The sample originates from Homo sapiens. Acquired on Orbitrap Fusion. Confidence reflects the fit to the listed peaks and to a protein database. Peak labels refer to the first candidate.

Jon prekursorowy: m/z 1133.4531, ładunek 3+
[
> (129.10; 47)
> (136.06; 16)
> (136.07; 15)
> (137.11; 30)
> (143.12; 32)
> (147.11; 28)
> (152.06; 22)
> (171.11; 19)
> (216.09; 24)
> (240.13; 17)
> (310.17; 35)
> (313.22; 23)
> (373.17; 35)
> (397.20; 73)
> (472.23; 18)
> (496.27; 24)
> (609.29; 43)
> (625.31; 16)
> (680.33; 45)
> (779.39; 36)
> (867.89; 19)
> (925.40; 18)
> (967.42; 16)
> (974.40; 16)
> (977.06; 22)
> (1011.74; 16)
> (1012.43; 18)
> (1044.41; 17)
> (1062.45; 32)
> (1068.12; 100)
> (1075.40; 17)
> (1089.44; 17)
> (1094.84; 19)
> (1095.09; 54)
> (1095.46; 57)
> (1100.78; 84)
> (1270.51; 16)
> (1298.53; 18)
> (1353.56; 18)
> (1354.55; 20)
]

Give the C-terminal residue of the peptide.
Lysine, i.e. K.

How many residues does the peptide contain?
Peptide length = 28 residues.

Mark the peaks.
147.11	y1
310.17	y2
397.20	y3
496.27	y4
625.31	y5
1012.43	y8
1270.51	y10
171.11	b2
373.17	b4
472.23	b5
609.29	b6
680.33	b7
779.39	b8
974.40	b17(2+)
129.10	y1-18
1353.56	y11-98
240.13	b3-18
867.89	b16-98(2+)
925.40	b17-98(2+)
143.12	a2
1100.78	precursor-98(3+)
136.07	imm(Y)
1354.55	y11-98 13C

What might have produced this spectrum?
AVSDVHAVKEDRENS(ph)DDT(ph)EEEEEEVSYK - near certain

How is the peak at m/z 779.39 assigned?
The signal at m/z 779.39 is annotated b8: the first 8 residues (AVSDVHAV), charge 1+.

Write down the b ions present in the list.
b2, b4, b5, b6, b7, b8 and b17.

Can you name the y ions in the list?
y1, y2, y3, y4, y5, y8 and y10.

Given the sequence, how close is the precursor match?
Computed m/z 1133.4538, giving -0.6 ppm error.